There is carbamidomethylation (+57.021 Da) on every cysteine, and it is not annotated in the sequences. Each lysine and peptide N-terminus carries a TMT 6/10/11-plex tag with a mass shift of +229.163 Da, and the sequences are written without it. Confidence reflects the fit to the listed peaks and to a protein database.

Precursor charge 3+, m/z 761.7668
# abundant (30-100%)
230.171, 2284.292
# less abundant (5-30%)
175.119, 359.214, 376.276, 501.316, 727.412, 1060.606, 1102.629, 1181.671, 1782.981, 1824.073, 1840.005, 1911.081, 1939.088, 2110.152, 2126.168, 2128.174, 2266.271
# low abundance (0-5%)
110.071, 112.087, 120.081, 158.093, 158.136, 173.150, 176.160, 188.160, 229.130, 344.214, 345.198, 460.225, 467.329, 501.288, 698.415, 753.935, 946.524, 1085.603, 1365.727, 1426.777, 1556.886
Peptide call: DDKERPPFIPEGVVAR, very high, 99%
Monoisotopic mass: 2282.2789 Da; Precursor mass error: -0.1 ppm; Explained intensity: 44%; Bond coverage: 9 of 15; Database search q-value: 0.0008; Protein match: GTP-binding protein 4 (GTPBP4, Q9BZE4); Species: Homo sapiens; Precursor neutral mass: 2282.279 Da
Fragment annotation: [(175.119, "y1"), (501.316, "y5"), (727.412, "y7"), (1181.671, "y11"), (1824.073, "y14"), (345.198, "b1"), (460.225, "b2"), (946.524, "b4"), (1102.629, "b5"), (1556.886, "b9"), (1782.981, "b11"), (1840.005, "b12"), (1939.088, "b13"), (158.093, "y1-NH3"), (229.130, "y2-NH3"), (1085.603, "b5-NH3"), (1426.777, "b8-NH3"), (1911.081, "a13"), (112.087, "imm R-NH3"), (120.081, "imm F"), (230.171, "cleaved tag")]

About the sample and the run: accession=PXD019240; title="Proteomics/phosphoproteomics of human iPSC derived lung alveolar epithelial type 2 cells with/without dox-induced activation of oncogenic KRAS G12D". The sample comes from Homo sapiens. The sample: strain: iPSC line with NKX2-1 GFP and SFTPC tdTomato reporters; material: iPSC-derived alveolar epithelial type 2 cells; genotype: doxycycline-inducible KRAS G12D in AAVS1; extract: whole proteome; tmt mix: doxycycline vs vehicle. Protease used: trypsin. These spectra were measured on Q Exactive HF-X. Multiply charged fragments may be listed at their singly charged m/z, since the data were charge-deconvoluted.